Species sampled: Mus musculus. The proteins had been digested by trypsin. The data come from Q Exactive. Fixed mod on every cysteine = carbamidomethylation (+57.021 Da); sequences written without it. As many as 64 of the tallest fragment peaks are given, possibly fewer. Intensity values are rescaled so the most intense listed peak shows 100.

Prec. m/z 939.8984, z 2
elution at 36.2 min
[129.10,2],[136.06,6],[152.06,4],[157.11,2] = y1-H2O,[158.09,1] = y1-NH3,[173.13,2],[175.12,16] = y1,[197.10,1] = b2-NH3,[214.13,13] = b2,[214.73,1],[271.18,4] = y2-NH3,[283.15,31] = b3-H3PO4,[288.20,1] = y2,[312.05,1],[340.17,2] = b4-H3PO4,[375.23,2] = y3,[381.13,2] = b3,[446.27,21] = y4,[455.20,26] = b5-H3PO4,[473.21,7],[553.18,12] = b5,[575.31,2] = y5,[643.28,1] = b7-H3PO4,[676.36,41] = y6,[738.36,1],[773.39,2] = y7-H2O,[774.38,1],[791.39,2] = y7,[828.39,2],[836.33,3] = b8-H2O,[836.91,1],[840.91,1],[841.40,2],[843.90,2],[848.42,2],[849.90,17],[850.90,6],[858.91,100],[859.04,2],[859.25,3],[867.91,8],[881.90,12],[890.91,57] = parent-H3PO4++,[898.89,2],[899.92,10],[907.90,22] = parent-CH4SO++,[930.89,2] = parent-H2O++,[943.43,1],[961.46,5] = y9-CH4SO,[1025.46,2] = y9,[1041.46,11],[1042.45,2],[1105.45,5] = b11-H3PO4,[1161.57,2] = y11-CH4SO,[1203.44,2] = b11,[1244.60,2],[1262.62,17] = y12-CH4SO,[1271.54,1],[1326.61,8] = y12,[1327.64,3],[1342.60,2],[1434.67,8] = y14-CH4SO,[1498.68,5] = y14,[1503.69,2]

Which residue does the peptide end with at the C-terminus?
Arginine, R.

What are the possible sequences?
RGS[+79.9663]GDTSISM[+15.9949]DTEASIR
Probability correct: 99%
Other possibilities: none close

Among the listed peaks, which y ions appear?
y1, y2, y3, y4, y5, y6, y7, y9, y12 and y14.